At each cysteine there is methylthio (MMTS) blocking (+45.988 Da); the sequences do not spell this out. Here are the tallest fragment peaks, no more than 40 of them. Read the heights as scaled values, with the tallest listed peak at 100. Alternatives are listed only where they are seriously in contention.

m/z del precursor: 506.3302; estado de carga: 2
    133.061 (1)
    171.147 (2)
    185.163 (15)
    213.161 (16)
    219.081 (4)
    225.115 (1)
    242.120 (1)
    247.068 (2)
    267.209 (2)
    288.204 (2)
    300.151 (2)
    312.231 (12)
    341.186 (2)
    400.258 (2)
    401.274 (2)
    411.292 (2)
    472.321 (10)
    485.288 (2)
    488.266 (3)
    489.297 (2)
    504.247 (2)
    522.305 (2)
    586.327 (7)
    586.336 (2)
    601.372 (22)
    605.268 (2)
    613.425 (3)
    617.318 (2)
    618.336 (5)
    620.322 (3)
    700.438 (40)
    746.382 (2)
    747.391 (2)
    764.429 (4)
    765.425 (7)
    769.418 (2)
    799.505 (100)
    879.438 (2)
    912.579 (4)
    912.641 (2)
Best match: VIVVEALLR, 99%
PTMs: none; Calculated mass: 1010.6488 Da; Mass error: -2.9 ppm; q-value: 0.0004; Precursor neutral mass: 1010.646 Da
Labelled peaks:
m/z 185.16: a(2)
m/z 213.16: b(2)
m/z 288.20: y(2)
m/z 300.15: int. VEA
m/z 312.23: b(3)
m/z 400.26: y(7)^2+
m/z 401.27: y(3)
m/z 411.29: b(4)
m/z 472.32: y(4)
m/z 601.37: y(5)
m/z 700.44: y(6)
m/z 799.51: y(7)
m/z 912.58: y(8)

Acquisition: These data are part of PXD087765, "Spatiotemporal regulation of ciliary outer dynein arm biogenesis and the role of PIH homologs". Species of origin: Trypanosoma brucei. Digestion of the proteins employed trypsin. Tandem mass spectra were obtained on TripleTOF 5600.